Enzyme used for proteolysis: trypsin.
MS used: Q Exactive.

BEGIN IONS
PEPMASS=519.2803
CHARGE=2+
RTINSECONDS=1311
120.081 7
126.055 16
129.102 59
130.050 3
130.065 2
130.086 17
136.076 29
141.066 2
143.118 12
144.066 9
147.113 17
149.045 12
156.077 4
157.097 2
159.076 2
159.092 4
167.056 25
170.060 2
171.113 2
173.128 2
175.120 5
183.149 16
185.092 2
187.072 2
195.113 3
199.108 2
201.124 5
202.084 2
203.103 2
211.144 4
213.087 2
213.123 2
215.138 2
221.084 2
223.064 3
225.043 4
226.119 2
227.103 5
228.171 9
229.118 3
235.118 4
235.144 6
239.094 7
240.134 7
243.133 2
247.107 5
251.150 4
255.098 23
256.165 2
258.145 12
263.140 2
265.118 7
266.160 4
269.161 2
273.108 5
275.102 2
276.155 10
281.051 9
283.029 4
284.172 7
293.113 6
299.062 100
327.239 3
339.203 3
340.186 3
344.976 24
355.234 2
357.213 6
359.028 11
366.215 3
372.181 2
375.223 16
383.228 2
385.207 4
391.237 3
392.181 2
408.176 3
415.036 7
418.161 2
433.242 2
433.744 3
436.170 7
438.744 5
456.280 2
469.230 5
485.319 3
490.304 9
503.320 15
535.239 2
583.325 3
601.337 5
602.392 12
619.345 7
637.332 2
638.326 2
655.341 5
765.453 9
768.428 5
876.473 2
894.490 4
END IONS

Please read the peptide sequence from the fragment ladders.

The precursor is at m/z 519.2803, its charge is 2+, and its neutral mass is 1036.546 Da.

Beginning at water plus a proton (19.018), read the y ions from the C-terminus:
y1 147.113: +128.095 = K
y2 276.155: +129.042 = E
y3 375.223: +99.068 = V
y4 503.320: +128.097 = K
y5 602.392: +99.072 = V
y6 765.453: +163.061 = Y
y7 894.490: +129.037 = E
Mass difference, last y ion to MH+: 143.06 = T with the terminal +42.01

b ladder as read from the N-terminus, with a proton (1.007) as the base:
b1 144.066: +143.059 = T with the terminal +42.01
b2 273.108: +129.042 = E
b3 436.170: +163.062 = Y
b4 535.239: +99.069 = V

It matches (+42.01)-TEYVKVEK, which is 1036.544 Da by calculation.

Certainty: confident
Interpreted peaks: y1-H2O at 129.102 | y1-NH3 at 130.086 | imm(Y) at 136.076 | b1 at 144.066 | y1 at 147.113 | b2-H2O at 255.098 | y2-H2O at 258.145 | b2 at 273.108 | y2 at 276.155 | VKV internal at 327.239 | y3-H2O at 357.213 | y3 at 375.223 | y6++ at 383.228 | EYV internal at 392.181 | a3 at 408.176 | b3-H2O at 418.161 | b3 at 436.170 | y7-H2O++ at 438.744 | VKVE internal at 456.280 | YVKV internal at 490.304 | y4 at 503.320 | b4 at 535.239 | y5 at 602.392 | y6 at 765.453 | y7 at 894.490